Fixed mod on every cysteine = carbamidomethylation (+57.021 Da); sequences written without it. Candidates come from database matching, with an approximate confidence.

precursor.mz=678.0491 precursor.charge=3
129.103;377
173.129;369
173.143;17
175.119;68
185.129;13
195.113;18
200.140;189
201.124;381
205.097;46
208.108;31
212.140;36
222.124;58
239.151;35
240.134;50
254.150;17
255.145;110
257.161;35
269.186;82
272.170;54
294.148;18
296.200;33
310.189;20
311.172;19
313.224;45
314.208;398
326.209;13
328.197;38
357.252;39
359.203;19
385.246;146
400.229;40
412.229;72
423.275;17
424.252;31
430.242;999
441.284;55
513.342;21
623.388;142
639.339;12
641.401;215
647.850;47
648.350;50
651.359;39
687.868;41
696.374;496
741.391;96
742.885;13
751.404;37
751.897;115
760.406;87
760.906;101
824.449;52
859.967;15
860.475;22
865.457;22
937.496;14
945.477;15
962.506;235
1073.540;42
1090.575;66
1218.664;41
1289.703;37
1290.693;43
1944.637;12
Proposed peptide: SLLAKQPPTAAGRPVDASPR
Match confidence: 99%
Other candidates: nothing close
Chemical formula: C88H150N28O27 | Mass error: +1.4 ppm | Source protein: Cytoplasmic dynein 1 light intermediate chain 1 (DYNC1LI1, Q9Y6G9) | Position in protein: 381-400 | Species: Homo sapiens | Neutral mass: 2031.125 Da
Explained peaks: a2 = 173.13, y1 = 175.12, int(LA) = 185.13, int(PP) = 195.11, int(AK) = 200.14, b2 = 201.12, y2-NH3 = 255.15, int(KQ) = 257.16, y2 = 272.17, b3-H2O = 296.20, int(LAK) = 313.22, b3 = 314.21, int(AKQ) = 328.20, a4 = 357.25, y3 = 359.20, b4 = 385.25, y4-H2O = 412.23, y4 = 430.24, int(LAKQ) = 441.28, b5 = 513.34, b6-H2O = 623.39, y13-NH3++ = 639.34, b6 = 641.40, y13++ = 647.85, y13++ M+1 = 648.35, y14-NH3++ = 687.87, y14++ = 696.37, y7 = 741.39, y15-H2O++ = 751.40, y15-NH3++ = 751.90, y15++ = 760.41, y15++ M+1 = 760.91, y16++ = 824.45, y17++ = 859.97, y17++ M+1 = 860.48, y9-NH3 = 937.50

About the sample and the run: The sample under study is from Homo sapiens. Peptides were fragmented with HCD.